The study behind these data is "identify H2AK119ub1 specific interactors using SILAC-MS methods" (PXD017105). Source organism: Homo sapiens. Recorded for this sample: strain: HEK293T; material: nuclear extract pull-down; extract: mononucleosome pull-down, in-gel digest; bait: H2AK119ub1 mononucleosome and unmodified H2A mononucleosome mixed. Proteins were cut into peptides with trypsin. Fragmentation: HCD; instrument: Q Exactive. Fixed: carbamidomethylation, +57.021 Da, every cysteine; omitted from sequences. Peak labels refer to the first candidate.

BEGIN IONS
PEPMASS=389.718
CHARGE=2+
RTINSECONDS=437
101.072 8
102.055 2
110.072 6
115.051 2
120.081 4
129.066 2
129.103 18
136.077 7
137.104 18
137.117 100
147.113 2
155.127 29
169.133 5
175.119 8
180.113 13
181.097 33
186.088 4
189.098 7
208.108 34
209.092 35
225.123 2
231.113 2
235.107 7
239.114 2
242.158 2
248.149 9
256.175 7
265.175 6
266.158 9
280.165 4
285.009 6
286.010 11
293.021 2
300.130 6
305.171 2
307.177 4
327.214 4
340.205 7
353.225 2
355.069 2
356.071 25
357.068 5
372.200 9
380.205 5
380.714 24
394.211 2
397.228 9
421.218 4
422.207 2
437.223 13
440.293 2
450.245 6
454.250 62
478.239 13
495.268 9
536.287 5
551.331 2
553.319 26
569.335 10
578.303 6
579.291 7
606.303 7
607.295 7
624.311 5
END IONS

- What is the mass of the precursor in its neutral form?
  777.421 Da; that is (m/z − 1.00728) times 2.

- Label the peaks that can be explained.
  a1 = 101.07; GG internal = 115.05; y1-H2O = 137.12; y1 = 155.13; GQ internal = 186.09; b2-H2O = 208.11; b2-NH3 = 209.09; y2-H2O = 265.18; y2-NH3 = 266.16; GGGQ internal = 300.13; b3-H2O = 307.18; y3 = 340.21; y4-NH3 = 380.21; precursor-H2O 2+ = 380.71; y4 = 397.23; b5-H2O = 421.22; b5-NH3 = 422.21; y5-NH3 = 437.22; y5 = 454.25; b6-H2O = 478.24; y6-NH3 = 536.29; y6 = 553.32; b7-H2O = 606.30; b7 = 624.31

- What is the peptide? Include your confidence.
  QPVGGGQK[Label:13C(6)15N(2)]
Chance of being right: 99%

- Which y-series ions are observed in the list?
  y1, y3, y4, y5 and y6.